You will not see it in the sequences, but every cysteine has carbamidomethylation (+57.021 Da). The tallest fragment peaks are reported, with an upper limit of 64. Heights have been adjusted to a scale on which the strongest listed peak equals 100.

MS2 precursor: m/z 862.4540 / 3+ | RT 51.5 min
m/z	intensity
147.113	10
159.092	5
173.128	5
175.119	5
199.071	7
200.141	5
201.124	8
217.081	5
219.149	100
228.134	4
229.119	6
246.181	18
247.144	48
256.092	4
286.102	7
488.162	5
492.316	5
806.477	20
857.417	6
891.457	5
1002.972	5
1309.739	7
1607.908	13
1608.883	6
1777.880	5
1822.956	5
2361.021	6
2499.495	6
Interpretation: FVLDSSESIGLQNFEIAKDFVVK
Posterior probability: 90%
Also possible: n/a
PTMs: none
Formula: C119H185N27O37
Theoretical neutral mass: 2584.3425 Da
Precursor mass error: -0.9 ppm
Bonds covered: 6 of 22
Source protein: Collagen alpha-1(VI) chain (COL6A1, P12109)
Specificity: one end was not made by the enzyme
Residues the ladder does not order: F1-V2, L3-I16, A17-D19
Assignments:
147.113	10	y1
159.092	5	unknown
173.128	5	y3^2
175.119	5	unknown
199.071	7	internal-SE-H2O
200.141	5	internal-AK
201.124	8	internal-SI
217.081	5	internal-SE
219.149	100	a2
228.134	4	unknown
229.119	6	internal-LD
246.181	18	y2
247.144	48	b2
256.092	4	unknown
286.102	7	unknown
488.162	5	unknown
492.316	5	y4
806.477	20	y7
857.417	6	unknown
891.457	5	unknown
1002.972	5	unknown
1309.739	7	unknown
1607.908	13	unknown
1608.883	6	unknown
1777.880	5	unknown
1822.956	5	unknown
2361.021	6	unknown
2499.495	6	unknown

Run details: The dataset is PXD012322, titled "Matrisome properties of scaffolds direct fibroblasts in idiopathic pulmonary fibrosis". The sample was prepared from Homo sapiens. The study compares decellularized lung scaffolds from healthy donors and idiopathic pulmonary fibrosis (IPF) patients for biomechanics and matrisome composition. Healthy primary lung fibroblasts were repopulated onto both scaffold types in heavy SILAC medium and followed for up to 9 days, so newly made (heavy) proteins could be told apart from preexisting scaffold (light) proteins. Lyophilized scaffold slices homogenized in 8 M urea, reduced, alkylated, trypsin digested, desalted on C18 or SOLA-SPE; 1 µg peptides on 25 cm EASY-spray column, EASY-nLC 1000, 60 min gradient, Q Exactive Plus top-15 DDA. Sample conditions: clinical group: healthy. The peptides come from proteins digested with trypsin. Fragmentation type: HCD.